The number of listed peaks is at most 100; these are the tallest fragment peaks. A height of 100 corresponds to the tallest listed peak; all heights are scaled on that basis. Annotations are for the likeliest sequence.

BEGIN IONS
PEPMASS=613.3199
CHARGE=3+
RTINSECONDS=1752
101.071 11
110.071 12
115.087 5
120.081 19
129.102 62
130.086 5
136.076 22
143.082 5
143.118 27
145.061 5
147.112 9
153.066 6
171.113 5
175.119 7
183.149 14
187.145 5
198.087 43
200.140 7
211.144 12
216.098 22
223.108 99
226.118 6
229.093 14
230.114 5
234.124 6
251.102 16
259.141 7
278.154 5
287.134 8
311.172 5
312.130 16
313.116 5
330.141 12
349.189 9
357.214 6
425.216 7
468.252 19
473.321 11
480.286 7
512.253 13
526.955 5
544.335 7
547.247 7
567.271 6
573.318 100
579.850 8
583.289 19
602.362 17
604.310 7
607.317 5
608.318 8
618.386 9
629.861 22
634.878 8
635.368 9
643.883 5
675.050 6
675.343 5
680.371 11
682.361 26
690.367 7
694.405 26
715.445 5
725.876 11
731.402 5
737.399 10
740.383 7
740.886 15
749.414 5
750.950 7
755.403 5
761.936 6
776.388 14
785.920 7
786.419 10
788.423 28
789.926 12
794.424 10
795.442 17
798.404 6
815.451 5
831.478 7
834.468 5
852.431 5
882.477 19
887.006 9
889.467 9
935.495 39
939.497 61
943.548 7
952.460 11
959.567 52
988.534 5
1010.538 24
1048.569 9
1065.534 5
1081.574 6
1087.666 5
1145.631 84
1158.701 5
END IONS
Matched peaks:
175.119 → y(1)
473.321 → y(4)
602.362 → y(5)
731.402 → y(6)
788.423 → y(7)
935.495 → y(8)
468.252 → y(8)²⁺
1048.569 → y(9)
1145.631 → y(10)
573.318 → y(10)²⁺
629.861 → y(11)²⁺
737.399 → y(13)²⁺
794.424 → y(14)²⁺
251.102 → b(2)
785.920 → y(14)-NH3²⁺
223.108 → a(2)
607.317 → p-H2O³⁺
312.130 → int. NNT-H2O
330.141 → int. NNT
120.081 → F immonium
136.076 → Y immonium
786.419 → y(14)-NH3²⁺+i
Candidate: SYNNTLPIFGEEKAVR
Confidence: 99%
Molecular formula: C82H128N22O26
Mass error: +0.5 ppm
Explained intensity: 39%
Backbone bonds with an ion: 11 of 15
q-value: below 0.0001
Protein match: Tryptophan--tRNA ligase (trpS, B2ULC6)
Order not fixed by the main ion series: S1-Y2, N4-T5, K13-V15
Likely also present: GLQMHIGSQLTQAKPFLEAVRK (4+, m/z 613.84): y(1) 147.112, b(2) 171.113, b(5) 567.271, y(6) 715.445, b(9) 952.460, y(8) 959.567, y(9) 1087.666, y(10) 1158.701

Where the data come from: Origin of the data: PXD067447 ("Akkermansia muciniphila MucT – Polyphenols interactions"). Species of origin: Akkermansia muciniphila ATCC BAA-835. Digestion protease: trypsin. Which instrument and fragmentation? Orbitrap Exploris 480 and HCD.